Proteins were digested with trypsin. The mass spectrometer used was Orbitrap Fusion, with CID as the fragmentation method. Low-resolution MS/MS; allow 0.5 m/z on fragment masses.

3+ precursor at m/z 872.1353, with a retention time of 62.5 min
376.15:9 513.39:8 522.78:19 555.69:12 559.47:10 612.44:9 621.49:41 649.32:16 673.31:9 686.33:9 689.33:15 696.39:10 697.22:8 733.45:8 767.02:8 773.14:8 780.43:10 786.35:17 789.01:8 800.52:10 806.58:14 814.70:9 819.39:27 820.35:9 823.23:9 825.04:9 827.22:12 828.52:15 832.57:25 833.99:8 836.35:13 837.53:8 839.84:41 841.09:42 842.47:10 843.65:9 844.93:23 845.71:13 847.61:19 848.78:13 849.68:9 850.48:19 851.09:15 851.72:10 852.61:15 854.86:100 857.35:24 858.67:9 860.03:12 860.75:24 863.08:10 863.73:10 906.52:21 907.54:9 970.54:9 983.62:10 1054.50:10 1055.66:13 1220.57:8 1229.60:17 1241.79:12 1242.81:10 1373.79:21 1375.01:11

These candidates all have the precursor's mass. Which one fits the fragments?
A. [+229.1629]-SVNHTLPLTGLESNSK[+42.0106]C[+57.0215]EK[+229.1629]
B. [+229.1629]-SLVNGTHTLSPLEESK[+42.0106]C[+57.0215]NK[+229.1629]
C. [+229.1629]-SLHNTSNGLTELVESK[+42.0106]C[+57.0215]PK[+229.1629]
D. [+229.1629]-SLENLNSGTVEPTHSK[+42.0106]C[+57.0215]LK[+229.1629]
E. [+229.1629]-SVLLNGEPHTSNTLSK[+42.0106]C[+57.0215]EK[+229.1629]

The peptide is [+229.1629]-SLENLNSGTVEPTHSK[+42.0106]C[+57.0215]LK[+229.1629] (D). Matched b and y ion counts: 3 for A, 4 for B, 5 for C, 15 for D and 2 for E.

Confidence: confident, 99%
Peaks accounted for: 854.86 = b_14++, 621.49 = y_8++, 819.39 = y_4, 906.52 = y_5, 1373.79 = b_11, 786.35 = b_5 or b_13++, 649.32 = y_3, 1054.50 = b_17-H2O++, 983.62 = b_16++, 376.15 = y_1, 673.31 = b_4, 686.33 = y_9++ or y_16+++, 820.35 = y_4 13C, 907.54 = y_5 13C, 814.70 = y_12++, 513.39 = y_6-H2O++, 767.02 = y_18+++